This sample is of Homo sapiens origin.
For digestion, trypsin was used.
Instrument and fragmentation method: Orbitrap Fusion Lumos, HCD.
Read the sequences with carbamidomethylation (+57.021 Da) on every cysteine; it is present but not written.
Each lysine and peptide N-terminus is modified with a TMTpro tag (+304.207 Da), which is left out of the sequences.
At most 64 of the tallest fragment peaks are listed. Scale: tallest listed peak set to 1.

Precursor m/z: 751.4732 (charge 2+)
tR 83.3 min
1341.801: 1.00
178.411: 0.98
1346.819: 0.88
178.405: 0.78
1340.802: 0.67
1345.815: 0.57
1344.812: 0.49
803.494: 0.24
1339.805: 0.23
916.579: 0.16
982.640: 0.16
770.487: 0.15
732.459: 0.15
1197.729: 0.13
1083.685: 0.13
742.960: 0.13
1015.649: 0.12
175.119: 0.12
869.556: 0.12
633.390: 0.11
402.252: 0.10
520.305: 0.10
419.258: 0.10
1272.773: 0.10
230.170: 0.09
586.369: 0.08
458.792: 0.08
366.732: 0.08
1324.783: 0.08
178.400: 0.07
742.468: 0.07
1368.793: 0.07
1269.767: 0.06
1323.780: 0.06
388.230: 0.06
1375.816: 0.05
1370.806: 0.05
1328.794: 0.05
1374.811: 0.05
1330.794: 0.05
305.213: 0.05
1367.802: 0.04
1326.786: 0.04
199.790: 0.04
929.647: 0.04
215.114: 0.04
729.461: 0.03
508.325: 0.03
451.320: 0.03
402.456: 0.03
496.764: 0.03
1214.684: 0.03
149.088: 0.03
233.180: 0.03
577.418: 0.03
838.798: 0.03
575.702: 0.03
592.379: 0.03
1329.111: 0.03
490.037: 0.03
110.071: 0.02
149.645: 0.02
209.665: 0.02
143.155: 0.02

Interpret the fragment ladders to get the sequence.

Given a precursor m/z of 751.4732 and a charge of 2+, the neutral mass equals 1500.932 Da.

For the y series, read from the C-terminus and start from water plus a proton (19.018):
y1 175.119: +156.101 = R
y(n) 388.230: +213.111 = perhaps G + R, or N + V (order unknown)
y(n) 586.369: +198.139 = possibly V + V
y(n) 770.487: +184.118 = perhaps A + L/I (order unknown)
y(n) 869.556: +99.069 = V
y(n) 982.640: +113.084 = L/I
y(n) 1083.685: +101.045 = T
From the last y ion up to MH+: 418.25 = N with the terminal +304.21

Reading from the N-terminal end, the b series starts at a proton (1.007):
b1 419.258: +418.251 = N with the terminal +304.21
b2 520.305: +101.047 = T
b3 633.390: +113.085 = L/I
b4 732.459: +99.069 = V
b5 803.494: +71.035 = A
b6 916.579: +113.085 = L/I
b7 1015.649: +99.070 = V

Between the cleavages of b 1015.649 and y 388.230, by the precursor mass: 99.07 = V

Putting the steps together: NTLVALVV{213.111}R. This is not a full sequence. Leu and Ile weigh the same, so both are written L.

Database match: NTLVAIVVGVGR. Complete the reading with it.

The gap of 213.111 is GVG, calculated 213.111.
Calculated mass 1500.931 Da; observed 1500.932 Da.

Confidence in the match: 0.99
Peak assignments: 803.494 -> b5, 916.579 -> b6, 982.640 -> y10, 770.487 -> y8, 732.459 -> b4, 1083.685 -> y11, 742.960 -> precursor-NH3++, 1015.649 -> b7, 175.119 -> y1, 869.556 -> y9, 633.390 -> b3, 520.305 -> b2, 419.258 -> b1, 586.369 -> y6, 742.468 -> precursor-H2O++, 388.230 -> y4, 305.213 -> intact tag, 215.114 -> y2-NH3